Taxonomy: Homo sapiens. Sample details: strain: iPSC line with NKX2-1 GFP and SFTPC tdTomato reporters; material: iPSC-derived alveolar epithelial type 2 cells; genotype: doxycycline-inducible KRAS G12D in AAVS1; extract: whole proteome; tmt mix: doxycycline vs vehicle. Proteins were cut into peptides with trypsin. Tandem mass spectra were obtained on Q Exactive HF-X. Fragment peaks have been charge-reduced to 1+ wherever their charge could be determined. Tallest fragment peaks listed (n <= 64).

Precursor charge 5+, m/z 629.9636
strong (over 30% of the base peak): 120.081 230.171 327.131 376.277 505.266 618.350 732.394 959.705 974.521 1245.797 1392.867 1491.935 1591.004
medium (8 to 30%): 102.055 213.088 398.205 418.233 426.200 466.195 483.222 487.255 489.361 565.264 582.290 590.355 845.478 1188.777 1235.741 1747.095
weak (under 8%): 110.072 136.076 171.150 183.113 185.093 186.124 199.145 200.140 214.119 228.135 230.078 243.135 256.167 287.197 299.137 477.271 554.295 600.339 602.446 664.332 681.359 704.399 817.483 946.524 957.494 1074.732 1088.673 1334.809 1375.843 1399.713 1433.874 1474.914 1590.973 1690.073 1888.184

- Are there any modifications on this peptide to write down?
  Yes; a TMT 6/10/11-plex tag on the N-terminus, a TMT 6/10/11-plex tag on K20 and a TMT 6/10/11-plex tag on K23.

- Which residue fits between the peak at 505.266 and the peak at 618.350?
  The interval measures 113.084 and matches leucine or isoleucine (L/I), residue mass 113.084.

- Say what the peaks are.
  376.277 y1 +K(+229.16); 489.361 y2 +I; 602.446 y3 +L; 959.705 y4 +K(+229.16); 1074.732 y5 +D; 1188.777 y6 +N; 1245.797 y7 +G; 1392.867 y8 +F; 1491.935 y9 +V; 1591.004 y10 +V; 1690.073 y11 +V; 1747.095 y12 +G; 418.233 b2 +(+229.16)-GM; 505.266 b3 +S; 618.350 b4 +L; 732.394 b5 +N; 845.478 b6 +L; 974.521 b7 +E; 1399.713 b11; 1375.843 y8-NH3; 1474.914 y9-NH3; 487.255 b3-H2O; 600.339 b4-H2O; 957.494 b7-NH3; 477.271 a3; 590.355 a4; 704.399 a5; 817.483 a6; 946.524 a7; 171.150 int. VV-CO; 185.093 int. PD-CO; 186.124 int. NV-CO; 199.145 int. VV; 200.140 int. LN-CO; 213.088 int. PD; 214.119 int. NV; 228.135 int. LN; 230.078 int. DN; 243.135 int. LE; 256.167 int. VGV; 327.131 int. PDN; 426.200 int. PDNV; 483.222 int. PDNVG; 582.290 int. PDNVGV; 102.055 imm E; 120.081 imm F; 230.171 tag ion

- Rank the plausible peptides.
  (+229.16)-GMSLNLEPDNVGVVVFGNDK(+229.16)LIK(+229.16) (99%)

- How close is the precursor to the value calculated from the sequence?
  Error in ppm: -0.3 (calculated m/z 629.9638).

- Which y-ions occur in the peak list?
  y1, y2, y3, y4, y5, y6, y7, y8, y9, y10, y11 and y12.